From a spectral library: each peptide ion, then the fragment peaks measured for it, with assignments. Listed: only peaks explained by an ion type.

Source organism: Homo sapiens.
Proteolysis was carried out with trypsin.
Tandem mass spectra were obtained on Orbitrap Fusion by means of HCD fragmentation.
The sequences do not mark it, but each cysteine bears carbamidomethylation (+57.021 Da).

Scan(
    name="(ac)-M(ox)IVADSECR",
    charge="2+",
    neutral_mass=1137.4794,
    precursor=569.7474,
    mzs=np.array([175.119,318.123,335.150,551.224,666.249,737.288,836.351]),
    intensities=np.array([566,619,3133,7295,1378,9999,1854]),
    ann=["y1","y2-NH3","y2","y4","y5","y6","y7"]
)
Estimated probability: 99%

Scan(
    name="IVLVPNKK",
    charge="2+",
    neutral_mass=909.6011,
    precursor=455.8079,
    mzs=np.array([147.113,185.165,212.101,213.159,275.207,340.196,469.276,486.302,585.374,698.458,797.525]),
    intensities=np.array([627,5805,749,1393,815,2417,873,9999,2364,3195,899]),
    ann=["y1","a2","internal-PN","b2","y2","internal-PNK","y4-NH3","y4","y5","y6","y7"]
)
Estimated probability: 99%

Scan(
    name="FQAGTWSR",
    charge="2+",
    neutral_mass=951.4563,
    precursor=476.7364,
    mzs=np.array([120.081,158.091,159.092,175.118,259.108,262.152,276.134,394.193,394.695,448.230,606.300,677.336,788.369,805.393]),
    intensities=np.array([6015,231,331,465,423,359,1432,382,383,475,3318,9999,2558,985]),
    ann=["imm F","y1-NH3","imm W","y1","b2-NH3","y2","b2","y7-H2O++","y7-H2O++ 13C","y3","y5","y6","y7-NH3","y7"]
)
Estimated probability: 99%